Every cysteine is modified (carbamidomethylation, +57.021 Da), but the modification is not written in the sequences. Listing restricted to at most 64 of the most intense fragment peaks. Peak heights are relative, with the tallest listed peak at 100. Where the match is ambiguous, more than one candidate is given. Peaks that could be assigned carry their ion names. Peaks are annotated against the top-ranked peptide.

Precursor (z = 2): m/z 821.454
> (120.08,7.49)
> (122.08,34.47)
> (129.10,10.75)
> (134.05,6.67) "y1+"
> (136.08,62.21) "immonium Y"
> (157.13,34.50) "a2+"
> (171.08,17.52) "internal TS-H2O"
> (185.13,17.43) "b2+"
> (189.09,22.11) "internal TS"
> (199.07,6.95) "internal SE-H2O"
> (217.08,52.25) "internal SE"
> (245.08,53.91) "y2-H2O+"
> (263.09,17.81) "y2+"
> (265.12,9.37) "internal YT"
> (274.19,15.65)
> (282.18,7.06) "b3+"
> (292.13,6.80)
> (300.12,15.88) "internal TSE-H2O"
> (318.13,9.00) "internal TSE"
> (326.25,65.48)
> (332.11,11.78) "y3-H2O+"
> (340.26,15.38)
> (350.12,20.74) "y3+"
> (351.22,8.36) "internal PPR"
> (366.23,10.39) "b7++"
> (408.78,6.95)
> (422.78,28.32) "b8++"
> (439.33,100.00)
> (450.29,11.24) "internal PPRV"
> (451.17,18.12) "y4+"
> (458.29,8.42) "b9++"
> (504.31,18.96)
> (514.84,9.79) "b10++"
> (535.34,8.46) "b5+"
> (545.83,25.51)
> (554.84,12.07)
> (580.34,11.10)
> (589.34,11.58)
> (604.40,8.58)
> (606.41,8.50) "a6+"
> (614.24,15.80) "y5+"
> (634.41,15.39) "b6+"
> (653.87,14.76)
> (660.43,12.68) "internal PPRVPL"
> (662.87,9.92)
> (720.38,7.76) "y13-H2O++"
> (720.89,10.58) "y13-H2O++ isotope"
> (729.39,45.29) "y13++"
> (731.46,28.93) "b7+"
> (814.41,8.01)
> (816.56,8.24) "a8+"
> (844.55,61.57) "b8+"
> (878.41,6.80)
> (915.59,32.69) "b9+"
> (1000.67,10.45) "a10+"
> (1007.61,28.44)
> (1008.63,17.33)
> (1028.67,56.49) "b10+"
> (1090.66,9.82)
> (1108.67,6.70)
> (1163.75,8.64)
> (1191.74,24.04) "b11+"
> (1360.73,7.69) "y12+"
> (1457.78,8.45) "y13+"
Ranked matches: {"ALPPRVPLALYTSED": "99%"}
Modified residues: none | Matched intensity: 64% | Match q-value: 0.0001 | Protein match: Apolipophorin, putative (IscW_ISCW004529, B7PH05) | Position in protein: 562-576 | Protein's organism: Ixodes scapularis | Observed mass: 1640.893 Da | Residues whose order the peaks leave open: A1-L2, P4-R5

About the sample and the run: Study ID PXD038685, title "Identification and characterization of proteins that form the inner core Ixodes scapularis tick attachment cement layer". The study's record names Ixodes scapularis and Oryctolagus cuniculus. The sample: extract: urea protein extract, trypsin digest. The protein sample was treated with trypsin for digestion. The mass spectrometer was Q Exactive HF.